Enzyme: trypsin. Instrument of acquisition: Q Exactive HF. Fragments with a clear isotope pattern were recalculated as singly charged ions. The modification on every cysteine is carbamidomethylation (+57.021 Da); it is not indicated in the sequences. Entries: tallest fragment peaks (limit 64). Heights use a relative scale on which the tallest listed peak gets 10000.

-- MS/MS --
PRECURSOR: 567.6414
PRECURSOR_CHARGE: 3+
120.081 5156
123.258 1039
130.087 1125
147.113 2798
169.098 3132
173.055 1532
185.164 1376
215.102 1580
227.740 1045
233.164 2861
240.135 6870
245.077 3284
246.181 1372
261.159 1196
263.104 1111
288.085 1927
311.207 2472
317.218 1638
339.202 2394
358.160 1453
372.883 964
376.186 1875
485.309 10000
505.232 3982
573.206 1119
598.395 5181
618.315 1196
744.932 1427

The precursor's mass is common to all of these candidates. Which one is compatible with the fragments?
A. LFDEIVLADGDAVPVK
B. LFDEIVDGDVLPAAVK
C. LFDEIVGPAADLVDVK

B - LFDEIVDGDVLPAAVK.

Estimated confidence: confident
Annotated peaks:
| m/z | ion |
|---|---|
| 120.081 | imm. F |
| 130.087 | y1-NH3 |
| 147.113 | y1 |
| 169.098 | PA internal |
| 173.055 | DG internal |
| 215.102 | VD internal |
| 233.164 | a2 |
| 240.135 | PAA internal |
| 245.077 | DE internal |
| 246.181 | y2 |
| 261.159 | b2 |
| 263.104 | FD internal |
| 288.085 | DGD internal |
| 317.218 | y3 |
| 339.202 | PAAV internal |
| 358.160 | DEI internal |
| 376.186 | b3 |
| 485.309 | y5 |
| 505.232 | b4 |
| 598.395 | y6 |
| 618.315 | b5 |